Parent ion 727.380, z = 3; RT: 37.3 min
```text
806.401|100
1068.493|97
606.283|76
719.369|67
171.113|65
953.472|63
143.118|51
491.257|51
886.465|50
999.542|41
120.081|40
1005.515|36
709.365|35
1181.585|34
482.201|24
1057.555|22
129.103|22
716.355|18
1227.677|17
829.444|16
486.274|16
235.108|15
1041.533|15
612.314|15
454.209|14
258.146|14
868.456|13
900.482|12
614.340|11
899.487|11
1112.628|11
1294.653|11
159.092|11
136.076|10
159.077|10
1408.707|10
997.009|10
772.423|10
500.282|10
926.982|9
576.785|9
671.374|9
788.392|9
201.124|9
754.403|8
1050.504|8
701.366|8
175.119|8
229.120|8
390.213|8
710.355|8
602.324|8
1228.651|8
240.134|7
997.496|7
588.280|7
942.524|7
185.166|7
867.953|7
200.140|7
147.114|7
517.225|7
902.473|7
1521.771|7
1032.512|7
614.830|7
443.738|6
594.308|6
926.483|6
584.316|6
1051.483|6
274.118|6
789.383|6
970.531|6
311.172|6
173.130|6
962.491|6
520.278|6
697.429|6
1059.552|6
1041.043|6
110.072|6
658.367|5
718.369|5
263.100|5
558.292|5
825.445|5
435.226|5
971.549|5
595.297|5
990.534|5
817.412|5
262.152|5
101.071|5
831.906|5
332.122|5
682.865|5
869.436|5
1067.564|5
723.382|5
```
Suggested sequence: VASASDKLNILDFSLDTQSR 99%
Calculated mass: 2179.1121 Da
Backbone bonds with an ion: 18 of 19
Species: Cellulophaga lytica
Precursor neutral mass: 2179.118 Da
Order not shown by the fragments: S5-D6
Fragment annotation: 175.12 y1 +R; 262.15 y2 +S; 390.21 y3 +Q; 491.26 y4 +T; 606.28 y5 +D; 719.37 y6 +L; 806.40 y7 +S; 953.47 y8 +F; 1068.49 y9 +D; 1181.59 y10 +L; 1294.65 y11 +I; 1408.71 y12 +N; 1521.77 y13 +L; 825.45 y14^2 +K; 926.48 y16^2 +SD; 1005.52 y18^2 +SA; 1041.04 y19^2 +A; 171.11 b2 +VA; 258.15 b3 +S; 772.42 b8; 886.47 b9 +N; 443.74 b9^2; 999.54 b10 +I; 500.28 b10^2; 1112.63 b11 +L; 1227.68 b12 +D; 614.34 b12^2; 588.28 y5-18; 701.37 y6-18; 788.39 y7-18; 789.38 y7-17; 1050.50 y9-18; 1051.48 y9-17; 997.01 y18-17^2; 1032.51 y19-17^2; 240.13 b3-18; 311.17 b4-18; 754.40 b8-18; 868.46 b9-18; 869.44 b9-17; 435.23 b9-17^2; 143.12 a2; 971.55 a10; 159.08 int AS; 173.13 int SL-28; 201.12 int SL; 229.12 int LD; 235.11 int FS; 101.07 Q immonium; 120.08 F immonium; 926.98 y16^2 iso1

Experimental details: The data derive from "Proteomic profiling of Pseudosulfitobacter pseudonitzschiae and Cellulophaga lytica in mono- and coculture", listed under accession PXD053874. Species listed for the study: Cellulophaga lytica and Pseudosulfitobacter pseudonitzschiae. The proteins underwent trypsin digestion. Fragmentation: HCD; instrument: Orbitrap Exploris 480.